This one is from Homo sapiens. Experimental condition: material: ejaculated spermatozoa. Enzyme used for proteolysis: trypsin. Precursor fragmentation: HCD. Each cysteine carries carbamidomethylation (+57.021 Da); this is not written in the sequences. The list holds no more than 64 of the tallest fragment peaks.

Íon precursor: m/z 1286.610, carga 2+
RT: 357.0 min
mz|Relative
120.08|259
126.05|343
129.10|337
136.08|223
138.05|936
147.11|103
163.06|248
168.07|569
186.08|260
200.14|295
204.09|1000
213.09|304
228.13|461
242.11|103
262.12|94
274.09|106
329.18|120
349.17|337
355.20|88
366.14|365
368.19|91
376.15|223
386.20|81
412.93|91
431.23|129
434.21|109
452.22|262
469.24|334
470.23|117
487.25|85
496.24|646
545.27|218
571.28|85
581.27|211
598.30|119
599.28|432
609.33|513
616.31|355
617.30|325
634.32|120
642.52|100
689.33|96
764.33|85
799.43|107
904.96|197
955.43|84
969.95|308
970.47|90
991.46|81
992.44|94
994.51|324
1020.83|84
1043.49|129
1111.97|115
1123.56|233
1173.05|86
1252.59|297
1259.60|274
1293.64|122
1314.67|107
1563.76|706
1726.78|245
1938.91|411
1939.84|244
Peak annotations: 147.11: y(1); 349.17: y(3); 496.24: y(4); 609.33: y(5); 994.51: y(10); 1123.56: y(11); 1252.59: y(12); 1563.76: y(15); 1726.78: y(16); 1938.91: y(18); 969.95: y(18)++; 1043.49: y(19)++; 1173.05: y(22)++; 228.13: b(2); 329.18: b(3); 386.20: b(4); 487.25: b(5); 634.32: b(6); 129.10: y(1)-H2O; 368.19: b(4)-H2O; 469.24: b(5)-H2O; 470.23: b(5)-NH3; 616.31: b(6)-H2O; 617.30: b(6)-NH3; 991.46: b(9)-H2O; 992.44: b(9)-NH3; 200.14: a(2); 213.09: internal PD; 376.15: internal PDY; 120.08: immonium F; 136.08: immonium Y
Leading candidate: NLTGTFPDYPDVEEGGSAIIFSDK
Est. probability: 99%
Chemical formula: C115H170N26O41
Calculated monoisotopic mass: 2571.2017 Da
Cleavages seen: 14 of 23
Protein match: Dynein regulatory complex protein 11 (IQCA1, Q86XH1)
Residues: 310-333